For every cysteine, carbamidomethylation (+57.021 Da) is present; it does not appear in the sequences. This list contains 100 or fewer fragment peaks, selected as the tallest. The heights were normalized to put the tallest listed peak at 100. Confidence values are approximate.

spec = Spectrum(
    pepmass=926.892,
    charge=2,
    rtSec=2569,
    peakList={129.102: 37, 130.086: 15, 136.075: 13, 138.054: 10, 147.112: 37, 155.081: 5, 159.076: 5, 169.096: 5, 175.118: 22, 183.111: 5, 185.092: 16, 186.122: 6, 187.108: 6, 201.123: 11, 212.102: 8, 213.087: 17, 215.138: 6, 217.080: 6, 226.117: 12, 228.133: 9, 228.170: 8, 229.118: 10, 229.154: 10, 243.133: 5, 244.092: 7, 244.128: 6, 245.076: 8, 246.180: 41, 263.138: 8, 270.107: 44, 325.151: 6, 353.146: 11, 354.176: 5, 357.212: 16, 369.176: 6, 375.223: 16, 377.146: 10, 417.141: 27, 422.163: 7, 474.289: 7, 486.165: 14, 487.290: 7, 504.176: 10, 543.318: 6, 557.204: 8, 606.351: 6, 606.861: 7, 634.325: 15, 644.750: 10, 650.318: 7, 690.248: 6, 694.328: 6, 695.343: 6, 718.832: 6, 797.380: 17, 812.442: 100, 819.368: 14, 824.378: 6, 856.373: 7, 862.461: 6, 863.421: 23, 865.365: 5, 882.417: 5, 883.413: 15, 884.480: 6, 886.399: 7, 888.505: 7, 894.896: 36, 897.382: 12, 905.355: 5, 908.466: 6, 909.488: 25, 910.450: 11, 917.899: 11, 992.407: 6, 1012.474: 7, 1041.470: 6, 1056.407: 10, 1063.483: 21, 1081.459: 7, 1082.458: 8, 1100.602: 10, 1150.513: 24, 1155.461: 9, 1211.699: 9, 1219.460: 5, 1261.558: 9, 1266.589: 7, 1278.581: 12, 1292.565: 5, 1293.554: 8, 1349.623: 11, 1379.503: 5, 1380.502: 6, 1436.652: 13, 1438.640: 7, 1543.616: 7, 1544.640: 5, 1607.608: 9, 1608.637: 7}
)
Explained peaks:
147.112  y1
246.180  y2
375.223  y3
474.289  y4
634.325  y5
797.380  y6
1063.483  y8
1150.513  y9
1278.581  y10
1349.623  y11
1436.652  y12
718.832  y12++
856.373  y15++
213.087  b2
270.107  b3
417.141  b4
504.176  b5
1056.407  b10
1219.460  b11
1379.503  b12
690.248  b12++
1607.608  b14
129.102  y1-H2O
130.086  y1-NH3
228.170  y2-H2O
229.154  y2-NH3
357.212  y3-H2O
1261.558  y10-NH3
824.378  y15-CH4SO++
353.146  b4-CH4SO
486.165  b5-H2O
557.204  b6-H2O
992.407  b10-CH4SO
1155.461  b11-CH4SO
1543.616  b14-CH4SO
185.092  a2
894.896  precursor-CH4SO++
917.899  precursor-H2O++
136.075  imm Y
1380.502  b12 isotope
Potential peptides: {"[+26.0157]-DAGM[+15.9949]SAQSHEYCVEVK": "90%"}
Mods: an acetaldehyde adduct on the N-terminus and oxidation on M4
Theoretical neutral mass: 1851.7767 Da
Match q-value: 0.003
Residues the ladder does not order: H9-E10

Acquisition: Enzyme: trypsin. Instrument used: Q Exactive Plus. Fragmentation used: HCD.